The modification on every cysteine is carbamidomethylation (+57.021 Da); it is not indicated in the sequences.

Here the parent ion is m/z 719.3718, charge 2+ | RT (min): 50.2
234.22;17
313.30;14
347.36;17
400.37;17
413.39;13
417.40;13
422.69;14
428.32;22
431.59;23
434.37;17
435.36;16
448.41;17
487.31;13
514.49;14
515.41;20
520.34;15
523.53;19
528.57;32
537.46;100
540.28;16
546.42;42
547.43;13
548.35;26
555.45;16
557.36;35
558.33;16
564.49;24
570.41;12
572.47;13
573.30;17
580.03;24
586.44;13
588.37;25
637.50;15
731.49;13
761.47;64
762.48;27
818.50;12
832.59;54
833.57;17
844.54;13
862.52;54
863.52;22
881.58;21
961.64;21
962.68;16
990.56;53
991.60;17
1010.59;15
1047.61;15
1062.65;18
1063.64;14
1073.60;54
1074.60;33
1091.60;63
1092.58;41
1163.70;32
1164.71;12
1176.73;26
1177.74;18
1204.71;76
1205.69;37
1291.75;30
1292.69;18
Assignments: 234.22 -> y2, 347.36 -> y3, 400.37 -> a4, 428.32 -> b4, 448.41 -> y4, 540.28 -> b5-NH3, 546.42 -> b10²⁺, 557.36 -> b5, 558.33 -> b5 13C, 570.41 -> y10²⁺, 761.47 -> b7, 762.48 -> b7 13C, 844.54 -> b8-H2O, 862.52 -> b8, 881.58 -> y8, 990.56 -> b9, 991.60 -> b9 13C, 1010.59 -> y9, 1073.60 -> b10-H2O, 1074.60 -> b10-H2O 13C, 1091.60 -> b10, 1092.58 -> b10 13C, 1176.73 -> a11, 1204.71 -> b11, 1205.69 -> b11 13C, 1291.75 -> b12, 1292.69 -> b12 13C
Proposed sequence: RAAEEGFTQTISK (prob. 0.99)
Mods: none
Elemental formula: C61H100N18O22
Share of listed intensity explained: 53%
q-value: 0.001
Measured neutral mass: 1436.729 Da
Order not fixed by the main ion series: R1-A3, G6-F7

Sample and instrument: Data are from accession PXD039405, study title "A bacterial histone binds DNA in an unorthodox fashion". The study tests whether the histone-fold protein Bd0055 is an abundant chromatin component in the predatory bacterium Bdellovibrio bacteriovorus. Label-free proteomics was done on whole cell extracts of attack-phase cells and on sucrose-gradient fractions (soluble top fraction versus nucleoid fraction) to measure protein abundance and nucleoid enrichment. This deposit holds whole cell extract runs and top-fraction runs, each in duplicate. Sample details: organism: Bdellovibrio bacteriovorus; material: cells; extract: sucrose gradient top fraction (soluble cytosolic proteins); method: LTQ Orbitrap Velos, CID, 120 min stepped gradient. The digesting enzyme was trypsin. Which fragmentation method? CID. Expect fragment mass errors of up to 0.5 m/z.